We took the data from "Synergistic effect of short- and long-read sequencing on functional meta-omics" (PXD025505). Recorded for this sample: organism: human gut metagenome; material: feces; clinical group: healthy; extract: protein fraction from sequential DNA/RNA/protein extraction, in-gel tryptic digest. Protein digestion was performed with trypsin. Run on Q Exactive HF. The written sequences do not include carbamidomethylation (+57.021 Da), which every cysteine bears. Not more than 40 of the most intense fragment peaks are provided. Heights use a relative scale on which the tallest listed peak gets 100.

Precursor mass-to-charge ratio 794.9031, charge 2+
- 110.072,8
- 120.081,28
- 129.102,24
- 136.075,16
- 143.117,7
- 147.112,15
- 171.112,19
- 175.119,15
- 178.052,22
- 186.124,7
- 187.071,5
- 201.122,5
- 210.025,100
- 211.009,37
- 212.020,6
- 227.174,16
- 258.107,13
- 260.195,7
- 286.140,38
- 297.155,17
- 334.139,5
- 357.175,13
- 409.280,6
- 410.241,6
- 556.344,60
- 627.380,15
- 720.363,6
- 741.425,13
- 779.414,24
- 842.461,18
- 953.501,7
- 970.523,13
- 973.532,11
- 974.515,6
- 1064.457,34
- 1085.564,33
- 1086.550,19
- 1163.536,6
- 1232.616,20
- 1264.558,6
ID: VADAFDQTNAPAQIK
Estimated probability: 99%
Calculated mass: 1587.7893 Da
Precursor mass error: +1.5 ppm
Cleavages seen: 11 of 14
Neutral mass: 1587.792 Da
What each peak is: immonium F (120.081), y1-H2O (129.102), a2 (143.117), y1 (147.112), b2 (171.112), int(AD) (187.071), int(ADA) (258.107), y2 (260.195), b3 (286.140), int(PAQ) (297.155), int(DAF) (334.139), b4 (357.175), int(PAQI) (410.241), y5 (556.344), y6 (627.380), y7 (741.425), y8 (842.461), y9-NH3 (953.501), y9 (970.523), y10 (1085.564), y11 (1232.616)